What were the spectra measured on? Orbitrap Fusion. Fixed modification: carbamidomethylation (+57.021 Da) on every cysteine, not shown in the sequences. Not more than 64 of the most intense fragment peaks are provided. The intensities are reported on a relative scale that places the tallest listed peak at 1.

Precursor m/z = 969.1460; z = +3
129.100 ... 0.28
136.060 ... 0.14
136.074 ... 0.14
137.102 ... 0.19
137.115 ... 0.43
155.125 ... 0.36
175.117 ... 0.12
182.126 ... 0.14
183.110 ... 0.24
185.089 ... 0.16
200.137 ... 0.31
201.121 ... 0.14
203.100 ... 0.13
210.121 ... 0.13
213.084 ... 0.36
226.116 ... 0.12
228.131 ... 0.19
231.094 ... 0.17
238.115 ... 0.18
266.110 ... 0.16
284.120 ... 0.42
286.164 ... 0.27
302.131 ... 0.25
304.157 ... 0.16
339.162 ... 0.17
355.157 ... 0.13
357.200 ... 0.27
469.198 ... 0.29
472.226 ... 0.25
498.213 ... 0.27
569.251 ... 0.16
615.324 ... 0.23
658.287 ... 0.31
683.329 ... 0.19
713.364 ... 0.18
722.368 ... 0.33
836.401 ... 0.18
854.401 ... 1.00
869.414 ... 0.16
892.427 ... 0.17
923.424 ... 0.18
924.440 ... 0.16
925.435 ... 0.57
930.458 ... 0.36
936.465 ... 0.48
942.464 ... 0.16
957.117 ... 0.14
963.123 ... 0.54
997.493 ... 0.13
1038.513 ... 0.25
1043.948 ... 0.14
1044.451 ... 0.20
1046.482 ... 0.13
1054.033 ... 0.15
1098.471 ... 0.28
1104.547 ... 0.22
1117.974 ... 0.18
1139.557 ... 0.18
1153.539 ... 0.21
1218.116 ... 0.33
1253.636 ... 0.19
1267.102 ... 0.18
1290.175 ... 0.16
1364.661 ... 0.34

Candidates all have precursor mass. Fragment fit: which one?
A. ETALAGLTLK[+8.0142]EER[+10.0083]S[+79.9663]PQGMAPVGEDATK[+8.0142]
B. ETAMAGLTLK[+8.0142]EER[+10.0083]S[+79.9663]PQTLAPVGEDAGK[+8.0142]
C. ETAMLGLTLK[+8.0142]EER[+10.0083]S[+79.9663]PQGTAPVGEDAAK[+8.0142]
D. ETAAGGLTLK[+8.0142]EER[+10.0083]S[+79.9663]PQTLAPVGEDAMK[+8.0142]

Select D (ETAAGGLTLK[+8.0142]EER[+10.0083]S[+79.9663]PQTLAPVGEDAMK[+8.0142]). The counts of b and y ions that match are 4 for A, 4 for B, 3 for C and 15 for D.

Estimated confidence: 0.99
Interpreted peaks:
155.125 y1+ +K[+8.0142]
286.164 y2+ +M
357.200 y3+ +A
472.226 y4+ +D
658.287 y6+ +GE
854.401 y8+ +PV
925.435 y9+ +A
1038.513 y10+ +L
1139.557 y11+ +T
1364.661 y13+ +PQ
1046.482 y18++
1153.539 y20++ +TL
1267.102 y23++ +GGL
892.427 y25+++ +AA
231.094 b2+ +ET
302.131 b3+ +A
137.115 y1-H2O+
836.401 y8-H2O+
997.493 y18-H3PO4++
1054.033 y19-H3PO4++
1104.547 y20-H3PO4++
1218.116 y23-H3PO4++
1253.636 y24-H3PO4++
213.084 b2-H2O+
284.120 b3-H2O+
355.157 b4-H2O+
469.198 b6-H2O+
683.329 b8-H2O+
722.368 b14-H3PO4++
203.100 a2+
936.465 precursor-H3PO4+++
963.123 precursor-H2O+++
226.116 internal-PQ
228.131 internal-GGL
498.213 internal-PVGED
569.251 internal-PVGEDA